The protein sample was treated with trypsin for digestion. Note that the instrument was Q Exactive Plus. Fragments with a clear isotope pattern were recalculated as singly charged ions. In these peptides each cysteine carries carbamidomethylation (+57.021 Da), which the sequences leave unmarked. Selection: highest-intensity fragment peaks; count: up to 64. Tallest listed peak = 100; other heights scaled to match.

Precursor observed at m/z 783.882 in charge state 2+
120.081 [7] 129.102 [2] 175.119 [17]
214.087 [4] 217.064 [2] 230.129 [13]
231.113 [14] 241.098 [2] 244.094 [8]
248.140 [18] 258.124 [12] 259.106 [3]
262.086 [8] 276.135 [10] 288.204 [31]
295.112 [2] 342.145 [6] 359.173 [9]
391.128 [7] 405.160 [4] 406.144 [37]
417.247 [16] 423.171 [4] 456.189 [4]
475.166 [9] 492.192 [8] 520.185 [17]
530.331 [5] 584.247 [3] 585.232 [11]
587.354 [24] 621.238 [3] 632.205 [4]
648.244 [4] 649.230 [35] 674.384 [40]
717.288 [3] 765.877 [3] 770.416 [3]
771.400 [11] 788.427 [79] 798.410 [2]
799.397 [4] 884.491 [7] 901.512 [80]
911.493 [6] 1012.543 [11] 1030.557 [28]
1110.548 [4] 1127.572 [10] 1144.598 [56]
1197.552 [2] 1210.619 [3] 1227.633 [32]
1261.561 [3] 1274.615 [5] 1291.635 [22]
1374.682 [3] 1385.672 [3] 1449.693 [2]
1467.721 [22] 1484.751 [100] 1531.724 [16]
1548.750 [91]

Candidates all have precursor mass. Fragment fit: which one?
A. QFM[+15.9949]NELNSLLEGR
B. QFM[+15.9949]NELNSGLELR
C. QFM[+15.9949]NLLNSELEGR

B, QFM[+15.9949]NELNSGLELR. Ion matches (b and y): 10 for A, 13 for B and 6 for C.

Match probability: 99%
Fragment ions: 120.081 [immonium F] | 175.119 [y1] | 244.094 [NE internal] | 248.140 [a2] | 258.124 [b2-H2O] | 259.106 [b2-NH3] | 262.086 [M[+15.9949]N internal] | 276.135 [b2] | 288.204 [y2] | 295.112 [FM[+15.9949] internal] | 359.173 [b3-CH4SO] | 391.128 [M[+15.9949]NE internal] | 405.160 [b3-H2O] | 406.144 [b3-NH3] | 417.247 [y3] | 423.171 [b3] | 520.185 [b4-NH3] | 530.331 [y4] | 587.354 [y5] | 648.244 [b5-H2O] | 649.230 [b5-NH3] | 674.384 [y6] | 770.416 [y7-H2O] | 771.400 [y7-NH3] | 788.427 [y7] | 884.491 [y8-NH3] | 901.512 [y8] | 1012.543 [y9-H2O] | 1030.557 [y9] | 1127.572 [y10-NH3] | 1144.598 [y10] | 1227.633 [y11-CH4SO] | 1261.561 [b11-H2O] | 1274.615 [y11-NH3] | 1291.635 [y11]